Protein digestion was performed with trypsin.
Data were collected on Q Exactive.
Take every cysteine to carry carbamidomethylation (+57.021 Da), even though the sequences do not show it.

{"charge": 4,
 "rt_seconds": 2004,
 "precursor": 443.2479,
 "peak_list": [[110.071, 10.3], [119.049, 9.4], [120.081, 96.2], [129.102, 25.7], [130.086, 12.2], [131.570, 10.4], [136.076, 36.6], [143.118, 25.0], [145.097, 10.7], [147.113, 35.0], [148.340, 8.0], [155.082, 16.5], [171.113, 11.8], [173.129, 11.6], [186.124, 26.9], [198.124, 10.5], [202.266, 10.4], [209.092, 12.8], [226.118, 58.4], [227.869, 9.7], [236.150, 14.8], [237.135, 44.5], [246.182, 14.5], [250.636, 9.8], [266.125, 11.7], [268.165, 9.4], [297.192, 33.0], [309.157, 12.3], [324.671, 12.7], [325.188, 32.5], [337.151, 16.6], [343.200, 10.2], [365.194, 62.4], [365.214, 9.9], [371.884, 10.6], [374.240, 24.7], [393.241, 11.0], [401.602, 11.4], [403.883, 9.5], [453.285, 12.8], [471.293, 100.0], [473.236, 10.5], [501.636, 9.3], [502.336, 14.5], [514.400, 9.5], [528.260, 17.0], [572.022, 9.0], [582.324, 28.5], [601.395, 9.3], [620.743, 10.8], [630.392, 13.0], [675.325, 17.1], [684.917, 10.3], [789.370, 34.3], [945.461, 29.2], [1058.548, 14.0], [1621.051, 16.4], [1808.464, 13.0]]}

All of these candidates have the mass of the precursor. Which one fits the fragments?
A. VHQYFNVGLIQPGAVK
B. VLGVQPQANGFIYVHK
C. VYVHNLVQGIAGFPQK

Answer: A

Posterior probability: 0.99
Peak labels:
110.071 → Imm-H
120.081 → Imm-F
129.102 → y1-H2O
130.086 → y1-NH3
136.076 → Imm-Y
143.118 → GL-CO internal
147.113 → y1
155.082 → PG internal
171.113 → GL internal
198.124 → QP-CO internal
226.118 → QP internal
236.150 → y5++
237.135 → b2
246.182 → y2
266.125 → HQ internal
325.188 → PGAV internal
365.194 → b3
374.240 → y4
471.293 → y5
473.236 → b8++
528.260 → b4
582.324 → y6-NH3
675.325 → b5
789.370 → b6
945.461 → b8
1058.548 → b9